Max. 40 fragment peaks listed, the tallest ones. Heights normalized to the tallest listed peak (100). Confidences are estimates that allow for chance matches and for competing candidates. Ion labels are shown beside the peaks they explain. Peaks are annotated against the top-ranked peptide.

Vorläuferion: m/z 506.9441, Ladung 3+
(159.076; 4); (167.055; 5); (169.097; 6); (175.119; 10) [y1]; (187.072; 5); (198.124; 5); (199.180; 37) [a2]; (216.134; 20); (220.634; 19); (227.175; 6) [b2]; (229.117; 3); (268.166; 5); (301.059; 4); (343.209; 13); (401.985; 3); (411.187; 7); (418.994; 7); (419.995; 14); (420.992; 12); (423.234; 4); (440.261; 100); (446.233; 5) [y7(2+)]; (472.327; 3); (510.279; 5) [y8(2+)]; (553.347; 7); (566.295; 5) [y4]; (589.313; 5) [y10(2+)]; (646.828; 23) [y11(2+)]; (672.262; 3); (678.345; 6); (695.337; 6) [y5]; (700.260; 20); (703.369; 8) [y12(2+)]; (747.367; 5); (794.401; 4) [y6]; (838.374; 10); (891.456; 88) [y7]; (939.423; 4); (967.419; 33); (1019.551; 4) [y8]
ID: IIDASKPVEEVYR (99%)
Monoisotopic mass: 1517.8090 Da
Share of listed intensity explained: 39%
Bonds covered: 9 of 12
Protein's organism: Aquifex aeolicus
Precursor neutral mass: 1517.810 Da
Order taken from the database: A4-S5, E10-Y12
Likely co-fragmented peptide: APVPPTDC[+57.0215]EIPPAR [z=3] - b2 169.10, b3 268.17, y3 343.21, y4 440.26, y5 553.35, b7 678.35, b8 838.37, b9 967.42

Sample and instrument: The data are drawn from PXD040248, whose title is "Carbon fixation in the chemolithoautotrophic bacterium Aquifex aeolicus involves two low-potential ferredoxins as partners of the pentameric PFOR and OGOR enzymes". Sample source (organism): Aquifex aeolicus. Conditions of this sample: strain: VF5; material: cells; medium: SME mineral medium with thiosulfate under H2/CO2; time: late exponential phase; extract: total protein extract (5% SDS), S-Trap digestion. Proteins were proteolysed with trypsin. Spectra from Q Exactive, fragmentation method HCD.